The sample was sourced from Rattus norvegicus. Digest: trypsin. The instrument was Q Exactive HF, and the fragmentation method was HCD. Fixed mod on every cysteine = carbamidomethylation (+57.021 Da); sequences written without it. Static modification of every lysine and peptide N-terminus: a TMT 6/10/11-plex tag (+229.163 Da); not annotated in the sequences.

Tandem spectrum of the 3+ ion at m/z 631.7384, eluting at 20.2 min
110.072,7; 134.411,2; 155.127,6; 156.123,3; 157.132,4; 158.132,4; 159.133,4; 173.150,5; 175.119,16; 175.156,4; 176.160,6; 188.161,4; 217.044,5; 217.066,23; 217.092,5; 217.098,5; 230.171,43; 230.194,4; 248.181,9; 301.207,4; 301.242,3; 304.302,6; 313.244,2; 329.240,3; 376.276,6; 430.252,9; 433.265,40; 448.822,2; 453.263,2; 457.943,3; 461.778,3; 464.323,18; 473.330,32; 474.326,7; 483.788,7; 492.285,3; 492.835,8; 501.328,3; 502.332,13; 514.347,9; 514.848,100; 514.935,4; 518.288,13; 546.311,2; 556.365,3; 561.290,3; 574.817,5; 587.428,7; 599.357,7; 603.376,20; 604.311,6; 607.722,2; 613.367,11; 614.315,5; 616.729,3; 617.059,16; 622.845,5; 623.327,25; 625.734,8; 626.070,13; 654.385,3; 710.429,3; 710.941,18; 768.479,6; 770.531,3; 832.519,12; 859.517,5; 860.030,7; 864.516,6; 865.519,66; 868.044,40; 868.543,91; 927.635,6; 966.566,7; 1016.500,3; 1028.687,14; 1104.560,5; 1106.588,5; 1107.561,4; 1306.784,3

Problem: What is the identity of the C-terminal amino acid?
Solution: Lysine, symbol K.

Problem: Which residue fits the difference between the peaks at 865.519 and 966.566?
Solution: gap=101.047; residue=threonine (T); residue mass=101.048

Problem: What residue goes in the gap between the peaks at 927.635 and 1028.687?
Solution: Measured gap 101.052 versus residue mass 101.048: a match to threonine (T).

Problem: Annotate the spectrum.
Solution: 376.28 y1 +K, 473.33 y2 +P, 927.64 y4 +PK, 464.32 y4^2+, 1028.69 y5 +T, 514.85 y5^2+, 1306.78 y7 +YD, 587.43 b1 +K, 865.52 b3 +YD, 433.27 b3^2+, 966.57 b4 +T, 483.79 b4^2+, 710.94 b6^2+ +PK, 625.73 parent-18^3+, 556.37 int(TPK), 230.17 tag ion, 626.07 parent-18^3+ M+1

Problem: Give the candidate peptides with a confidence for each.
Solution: KYDTPKPK - 98%

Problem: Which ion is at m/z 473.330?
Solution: m/z 473.330 is assigned as y2, that is, the last 2 residues (PK), charge 1+.

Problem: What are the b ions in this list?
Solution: b1, b3, b4 and b6.

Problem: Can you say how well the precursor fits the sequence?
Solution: Theoretical m/z = 631.7375, thus error = +1.4 ppm.

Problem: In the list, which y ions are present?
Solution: y1, y2, y4, y5 and y7.